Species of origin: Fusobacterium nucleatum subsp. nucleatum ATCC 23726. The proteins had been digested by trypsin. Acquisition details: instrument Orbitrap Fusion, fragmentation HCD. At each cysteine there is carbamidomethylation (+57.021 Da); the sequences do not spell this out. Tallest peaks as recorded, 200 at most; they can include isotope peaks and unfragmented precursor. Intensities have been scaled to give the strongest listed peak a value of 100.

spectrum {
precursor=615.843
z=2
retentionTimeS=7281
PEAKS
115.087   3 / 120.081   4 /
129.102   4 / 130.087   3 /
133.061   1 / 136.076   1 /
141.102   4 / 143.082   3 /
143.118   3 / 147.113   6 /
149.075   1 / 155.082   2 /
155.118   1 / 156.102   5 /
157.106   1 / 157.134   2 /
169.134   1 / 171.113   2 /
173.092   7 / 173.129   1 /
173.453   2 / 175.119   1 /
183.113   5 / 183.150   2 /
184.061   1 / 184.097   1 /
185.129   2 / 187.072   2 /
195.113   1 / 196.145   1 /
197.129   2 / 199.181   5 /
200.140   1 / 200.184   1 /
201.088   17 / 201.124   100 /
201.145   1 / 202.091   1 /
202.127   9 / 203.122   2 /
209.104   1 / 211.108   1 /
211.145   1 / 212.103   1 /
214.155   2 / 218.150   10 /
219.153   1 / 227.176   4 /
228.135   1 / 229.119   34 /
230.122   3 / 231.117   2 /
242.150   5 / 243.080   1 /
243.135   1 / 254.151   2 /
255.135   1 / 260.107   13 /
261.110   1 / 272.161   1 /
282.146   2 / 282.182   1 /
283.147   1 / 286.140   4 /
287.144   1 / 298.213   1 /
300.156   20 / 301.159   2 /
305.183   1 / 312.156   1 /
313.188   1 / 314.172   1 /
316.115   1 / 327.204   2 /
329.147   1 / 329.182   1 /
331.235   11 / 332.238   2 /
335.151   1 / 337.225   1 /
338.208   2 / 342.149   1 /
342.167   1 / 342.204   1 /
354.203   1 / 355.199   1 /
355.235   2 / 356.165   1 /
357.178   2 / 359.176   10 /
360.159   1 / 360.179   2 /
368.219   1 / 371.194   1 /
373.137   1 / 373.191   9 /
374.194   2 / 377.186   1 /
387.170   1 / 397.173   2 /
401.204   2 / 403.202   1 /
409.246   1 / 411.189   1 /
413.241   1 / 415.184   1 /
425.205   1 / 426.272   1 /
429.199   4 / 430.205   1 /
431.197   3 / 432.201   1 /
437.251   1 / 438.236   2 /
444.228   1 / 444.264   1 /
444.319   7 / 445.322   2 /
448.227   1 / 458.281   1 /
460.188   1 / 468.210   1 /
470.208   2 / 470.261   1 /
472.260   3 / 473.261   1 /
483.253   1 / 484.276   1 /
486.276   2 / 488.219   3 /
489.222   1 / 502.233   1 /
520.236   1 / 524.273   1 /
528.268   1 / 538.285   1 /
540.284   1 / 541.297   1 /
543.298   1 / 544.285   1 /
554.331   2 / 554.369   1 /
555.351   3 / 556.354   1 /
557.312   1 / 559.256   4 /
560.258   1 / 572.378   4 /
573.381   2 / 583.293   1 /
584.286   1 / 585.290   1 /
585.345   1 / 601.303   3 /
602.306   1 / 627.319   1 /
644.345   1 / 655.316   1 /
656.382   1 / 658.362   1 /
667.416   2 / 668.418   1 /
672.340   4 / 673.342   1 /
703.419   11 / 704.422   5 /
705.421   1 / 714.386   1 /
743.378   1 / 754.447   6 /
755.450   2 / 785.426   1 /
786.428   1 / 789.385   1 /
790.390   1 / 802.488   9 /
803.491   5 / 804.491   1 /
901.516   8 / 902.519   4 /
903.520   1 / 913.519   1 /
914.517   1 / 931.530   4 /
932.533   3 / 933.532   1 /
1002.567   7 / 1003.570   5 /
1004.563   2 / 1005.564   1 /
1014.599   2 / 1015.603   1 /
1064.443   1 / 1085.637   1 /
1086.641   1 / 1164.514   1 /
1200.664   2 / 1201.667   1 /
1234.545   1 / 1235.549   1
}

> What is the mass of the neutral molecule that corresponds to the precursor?
It is 1229.671 Da, since (m/z − 1.00728) × 2 gives that value.

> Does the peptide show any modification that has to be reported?
No, nothing to report.

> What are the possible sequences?
DIAEVMQILAK (prob. 0.99)

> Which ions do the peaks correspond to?
ion	m/z
y1	147.11
y2	218.15
y3	331.24
y4	444.32
y5	572.38
y6	703.42
y7	802.49
y8	931.53
y9	1002.57
b2	229.12
b3	300.16
b4	429.20
b5	528.27
y1-H2O	129.10
y1-NH3	130.09
y2-H2O	200.14
y5-NH3	555.35
y8-H2O	913.52
b2-H2O	211.11
b3-H2O	282.15
b4-H2O	411.19
a2	201.12
a3	272.16
a4	401.20
internal IA-CO	157.13
internal AE-CO	173.09
internal IA	185.13
internal IL-CO	199.18
internal AE	201.09
internal VM-CO	203.12
internal QI-CO	214.16
internal IL	227.18
internal VM	231.12
internal QI	242.15
internal MQ	260.11
internal ILA	298.21
internal IAE	314.17
internal EVM-H2O	342.15
internal QIL	355.24
internal VMQ	359.18
internal EVM	360.16
internal MQI	373.19
internal IAEV	413.24
internal QILA	426.27
internal AEVM	431.20
internal VMQI	472.26
internal MQIL	486.28
internal EVMQ	488.22
internal IL-CO M+1	200.18
internal AE M+1	202.09
a2 M+1	202.13
y2 M+1	219.15
b2 M+1	230.12
internal MQ M+1	261.11
b3-H2O M+1	283.15
b3 M+1	301.16
y3 M+1	332.24
internal VMQ M+1	360.18
internal MQI M+1	374.19
b4 M+1	430.21
internal AEVM M+1	432.20
y4 M+1	445.32
internal VMQI M+1	473.26
internal EVMQ M+1	489.22
y5-NH3 M+1	556.35
y5 M+1	573.38
y6 M+1	704.42
y6 M+2	705.42
y7 M+1	803.49
y7 M+2	804.49
y8-H2O M+1	914.52
y8 M+1	932.53
y8 M+2	933.53
y9 M+1	1003.57

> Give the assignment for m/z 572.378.
The ion at m/z 572.378 is y5, corresponding to the last 5 residues (QILAK), charge 1+.

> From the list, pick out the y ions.
y1, y2, y3, y4, y5, y6, y7, y8 and y9.

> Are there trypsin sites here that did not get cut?
No site was missed.